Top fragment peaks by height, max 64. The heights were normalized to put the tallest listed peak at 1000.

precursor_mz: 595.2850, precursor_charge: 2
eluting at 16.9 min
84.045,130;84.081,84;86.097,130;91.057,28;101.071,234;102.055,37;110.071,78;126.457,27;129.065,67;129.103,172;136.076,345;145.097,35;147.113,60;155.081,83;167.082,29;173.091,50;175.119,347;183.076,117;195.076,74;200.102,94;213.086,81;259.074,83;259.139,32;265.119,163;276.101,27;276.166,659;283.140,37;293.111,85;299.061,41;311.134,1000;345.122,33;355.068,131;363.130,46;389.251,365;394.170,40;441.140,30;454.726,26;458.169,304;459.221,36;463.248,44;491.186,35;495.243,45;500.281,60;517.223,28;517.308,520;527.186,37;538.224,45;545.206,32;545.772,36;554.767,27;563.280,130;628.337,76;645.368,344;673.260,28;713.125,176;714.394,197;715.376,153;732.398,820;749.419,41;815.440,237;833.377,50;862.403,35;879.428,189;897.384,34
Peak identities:
* 175.119 = y1 +R
* 276.166 = y2 +T
* 389.251 = y3 +I
* 517.308 = y4 +Q
* 645.368 = y5 +Q
* 732.398 = y6 +S
* 879.428 = y7 +M(+15.99)
* 183.076 = b2 +(-17.03)-QA
* 311.134 = b3 +Q
* 458.169 = b4 +M(+15.99)
* 545.206 = b5 +S
* 673.260 = b6 +Q
* 259.139 = y2-17
* 500.281 = y4-17
* 628.337 = y5-17
* 714.394 = y6-18
* 715.376 = y6-17
* 815.440 = y7-64
* 862.403 = y7-17
* 495.243 = y8-18(2+)
* 394.170 = b4-64
* 441.140 = b4-17
* 527.186 = b5-18
* 897.384 = b8-17
* 84.045 = a1
* 155.081 = a2
* 283.140 = a3
* 200.102 = internal AQ
* 276.101 = internal QM(+15.99)
* 345.122 = internal QM(+15.99)S-18
* 363.130 = internal QM(+15.99)S
* 86.097 = L/I immonium
* 101.071 = Q immonium
Candidate peptides: {"(-17.03)-QAQM(+15.99)SQQITR": "99%"}
PTMs: cyclisation to pyroglutamate on the N-terminus and oxidation on M4 | Elemental formula: C47H80N16O18S | Mass error: -0.2 ppm | Bonds covered: 8 of 9 | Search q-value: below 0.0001 | Species: Sordaria macrospora | Measured neutral mass: 1188.555 Da

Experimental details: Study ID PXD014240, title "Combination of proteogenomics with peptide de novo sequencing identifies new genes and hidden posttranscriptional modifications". Organism: Sordaria macrospora. Sample conditions: strain: R19027 (wild type); genotype: wild type; genome: PRJNA391581; material: mycelium; time: 7 days; medium: BMM liquid medium; method: trypsin digestion, pH 8. Digestion was done with trypsin.